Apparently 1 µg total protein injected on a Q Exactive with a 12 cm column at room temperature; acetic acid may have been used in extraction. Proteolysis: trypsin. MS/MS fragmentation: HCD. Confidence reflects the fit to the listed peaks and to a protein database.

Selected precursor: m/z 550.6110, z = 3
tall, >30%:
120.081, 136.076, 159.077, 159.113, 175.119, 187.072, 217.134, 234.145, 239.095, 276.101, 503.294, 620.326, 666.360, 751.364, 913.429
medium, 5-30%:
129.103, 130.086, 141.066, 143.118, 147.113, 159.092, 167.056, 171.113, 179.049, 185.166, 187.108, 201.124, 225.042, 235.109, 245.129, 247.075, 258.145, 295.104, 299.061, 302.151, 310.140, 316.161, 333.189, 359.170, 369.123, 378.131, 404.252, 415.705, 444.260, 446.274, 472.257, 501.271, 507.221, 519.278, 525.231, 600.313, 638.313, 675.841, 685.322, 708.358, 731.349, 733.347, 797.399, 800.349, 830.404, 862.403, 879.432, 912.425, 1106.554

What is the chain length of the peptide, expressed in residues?
It has 16 residues.

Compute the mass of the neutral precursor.
1648.811 Da, calculated as (m/z − 1.00728) × 3.

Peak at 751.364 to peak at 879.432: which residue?
The distance between the peaks is 128.068, which fits the residue mass of glutamine (Q), 128.059.

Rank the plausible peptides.
GEIPFGGIQMTDGISK [0.99]

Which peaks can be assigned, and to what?
- immonium F, 120.081
- y1-H2O, 129.103
- y1-NH3, 130.086
- y1, 147.113
- a2, 159.077
- b2, 187.072
- y2, 234.145
- int GIS, 258.145
- y6-NH3++, 302.151
- int PFGG, 359.170
- y4, 404.252
- int PFGGI, 472.257
- y5-H2O, 501.271
- y5, 519.278
- int PFGGIQ, 600.313
- y6, 620.326
- y13++, 675.841
- y7, 751.364
- y8-NH3, 862.403
- y8, 879.432
- y11, 1106.554
Another precursor seems to contribute: SGPPDALVDMYGISAR (3+), giving y1 175.119, y3 333.189, y4 446.274, y5 503.294, b6 525.231, b7 638.313, y6 666.360, y7 797.399, y8 912.425